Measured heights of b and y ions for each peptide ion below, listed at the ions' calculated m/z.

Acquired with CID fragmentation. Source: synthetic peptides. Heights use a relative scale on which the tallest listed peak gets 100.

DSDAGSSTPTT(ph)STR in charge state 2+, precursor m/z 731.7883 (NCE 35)
276.167 | 5 (y2); 318.093 | 10 (b3); 363.199 | 12 (y3)
389.130 | 13 (b4); 446.152 | 22 (b5); 509.216 | 2 (y9++)
533.184 | 32 (b6); 537.727 | 2 (y10++); 544.213 | 5 (y4)
573.245 | 16 (y11++); 620.216 | 24 (b7); 630.759 | 18 (y12++)
645.260 | 10 (y5); 674.275 | 100 (y13++); 721.263 | 36 (b8)
742.313 | 96 (y6); 843.361 | 69 (y7); 919.364 | 4 (b10)
930.393 | 44 (y8); 1017.425 | 24 (y9); 1074.446 | 33 (y10)
1145.483 | 6 (y11); 1187.410 | 2 (b12); 1288.458 | 1 (b13)

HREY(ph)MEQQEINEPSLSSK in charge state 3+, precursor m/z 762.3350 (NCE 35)
234.145 | 2 (y2); 294.167 | 1 (b2); 321.177 | 9 (y3)
333.623 | 2 (b4++); 399.144 | 1 (b5++); 423.210 | 1 (b3)
431.219 | 1 (y8++); 434.261 | 3 (y4); 463.665 | 6 (b6++)
487.761 | 3 (y9++); 521.293 | 2 (y5); 527.694 | 24 (b7++)
591.724 | 53 (b8++); 616.312 | 6 (y11++); 618.346 | 65 (y6)
656.245 | 100 (b9++); 666.240 | 3 (b4); 680.341 | 5 (y12++)
712.787 | 78 (b10++); 744.862 | 22 (y13++); 747.388 | 30 (y7)
769.808 | 2 (b11++); 797.280 | 8 (b5); 810.383 | 2 (y14++)
834.330 | 97 (b12++); 861.431 | 83 (y8); 882.856 | 1 (b13++)
926.323 | 17 (b6); 974.515 | 53 (y9); 982.914 | 10 (b15++)
996.419 | 2 (y16++); 1026.430 | 11 (b16++); 1054.381 | 16 (b7)
1069.946 | 7 (b17++); 1103.558 | 24 (y10); 1182.440 | 4 (b8)
1231.616 | 5 (y11); 1311.482 | 3 (b9); 1424.566 | 2 (b10)

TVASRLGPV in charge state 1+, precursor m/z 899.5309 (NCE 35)
272.160 | 4 (y3); 359.193 | 3 (b4); 385.245 | 5 (y4)
515.294 | 100 (b5); 541.346 | 11 (y5); 628.378 | 34 (y6)
685.399 | 25 (b7); 699.415 | 13 (y7); 782.452 | 33 (b8)
798.483 | 8 (y8)

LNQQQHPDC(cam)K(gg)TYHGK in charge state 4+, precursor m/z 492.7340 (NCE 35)
204.134 | 3 (y2); 228.134 | 9 (b2); 341.193 | 2 (y3)
356.193 | 2 (b3); 375.188 | 2 (b6++); 407.189 | 10 (y9+++)
424.225 | 1 (y6++); 452.875 | 9 (y10+++); 455.211 | 2 (b10+++)
484.251 | 33 (b4); 504.257 | 11 (y4); 538.248 | 6 (y12+++)
561.753 | 1 (y8++); 580.934 | 50 (y13+++); 588.934 | 4 (b13+++)
605.304 | 4 (y5); 607.941 | 25 (b14+++); 610.280 | 20 (y9++)
618.948 | 100 (y14+++); 678.809 | 4 (y10++); 742.839 | 2 (y11++)
749.369 | 1 (b6); 806.868 | 2 (y12++)

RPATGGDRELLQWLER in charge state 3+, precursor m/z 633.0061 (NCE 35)
254.161 | 3 (b2); 304.162 | 2 (y2); 406.212 | 8 (b8++)
417.246 | 4 (y3); 426.246 | 1 (b4); 470.733 | 4 (b9++)
483.267 | 1 (b5); 527.275 | 4 (b10++); 540.289 | 3 (b6)
583.817 | 6 (b11++); 603.325 | 12 (y4); 621.851 | 46 (y9++)
647.847 | 8 (b12++); 655.316 | 25 (b7); 731.383 | 13 (y5)
736.386 | 4 (y12++); 740.886 | 16 (b13++); 786.910 | 11 (y13++)
797.428 | 18 (b14++); 811.417 | 1 (b8); 822.429 | 14 (y14++)
844.468 | 10 (y6); 861.950 | 67 (b15++); 870.955 | 100 (y15++)
940.460 | 2 (b9); 957.552 | 8 (y7); 1086.594 | 7 (y8)

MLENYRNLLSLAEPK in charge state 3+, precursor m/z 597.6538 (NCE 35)
244.166 | 5 (y2); 245.132 | 6 (b2); 373.208 | 2 (y3)
374.174 | 2 (b3); 379.226 | 1 (y7++); 444.245 | 12 (y4)
461.216 | 3 (b7++); 488.217 | 1 (b4); 517.758 | 26 (b8++)
557.329 | 12 (y5); 570.840 | 3 (y10++); 574.300 | 30 (b9++)
617.816 | 8 (b10++); 644.361 | 53 (y6); 651.281 | 2 (b5)
652.372 | 4 (y11++); 674.358 | 3 (b11++); 709.877 | 21 (b12++)
757.445 | 19 (y7); 774.398 | 100 (b13++); 807.382 | 2 (b6)
822.924 | 2 (b14++); 830.457 | 30 (y14++); 870.529 | 1 (y8)
921.425 | 2 (b7); 1034.509 | 5 (b8); 1147.593 | 1 (b9)

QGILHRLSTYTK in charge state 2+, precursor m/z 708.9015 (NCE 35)
248.160 | 24 (y2); 299.171 | 24 (b3); 356.697 | 8 (y6++)
411.224 | 24 (y3); 412.255 | 20 (b4); 453.269 | 8 (b8++)
503.793 | 32 (b9++); 512.271 | 32 (y4); 549.314 | 12 (b5)
559.819 | 28 (y9++); 585.325 | 32 (b10++); 599.304 | 32 (y5)
616.362 | 28 (y10++); 635.849 | 64 (b11++); 644.872 | 100 (y11++)
712.388 | 4 (y6); 818.500 | 24 (b7); 868.489 | 48 (y7)
905.532 | 16 (b8); 1005.548 | 48 (y8); 1006.579 | 28 (b9)
1118.632 | 28 (y9); 1169.643 | 32 (b10); 1270.690 | 8 (b11)
1288.737 | 8 (y11)

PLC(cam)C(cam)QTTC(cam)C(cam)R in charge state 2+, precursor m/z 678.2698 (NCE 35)
211.144 | 7 (b2); 335.150 | 11 (y2); 371.175 | 26 (b3)
493.186 | 2 (y7++); 495.180 | 32 (y3); 531.205 | 10 (b4)
573.201 | 81 (y8++); 596.228 | 48 (y4); 629.743 | 23 (y9++)
659.264 | 17 (b5); 697.276 | 62 (y5); 760.312 | 7 (b6)
825.334 | 44 (y6); 861.359 | 5 (b7); 985.365 | 82 (y7)
1021.390 | 2 (b8); 1145.396 | 100 (y8); 1181.421 | 3 (b9)
1258.479 | 8 (y9)

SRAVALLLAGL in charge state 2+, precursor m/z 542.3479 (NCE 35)
189.123 | 6 (y2); 260.160 | 10 (y3); 373.245 | 14 (y4)
412.771 | 20 (b8++); 414.246 | 6 (b4); 448.290 | 40 (b9++)
476.801 | 100 (b10++); 485.283 | 8 (b5); 486.329 | 46 (y5)
498.832 | 6 (y10++); 598.367 | 14 (b6); 599.413 | 6 (y6)
711.451 | 16 (b7); 824.535 | 22 (b8); 840.555 | 6 (y9)
895.572 | 14 (b9); 952.594 | 12 (b10)

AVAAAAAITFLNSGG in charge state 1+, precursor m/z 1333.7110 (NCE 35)
455.261 | 2 (b6); 526.298 | 7 (b7); 594.288 | 2 (y6)
639.382 | 18 (b8); 695.336 | 3 (y7); 740.430 | 13 (b9)
808.420 | 4 (y8); 879.457 | 4 (y9); 887.499 | 31 (b10)
950.494 | 2 (y10); 1000.583 | 66 (b11); 1021.531 | 2 (y11)
1092.568 | 3 (y12); 1114.625 | 24 (b12); 1163.605 | 2 (y13)
1201.658 | 100 (b13); 1258.679 | 22 (b14)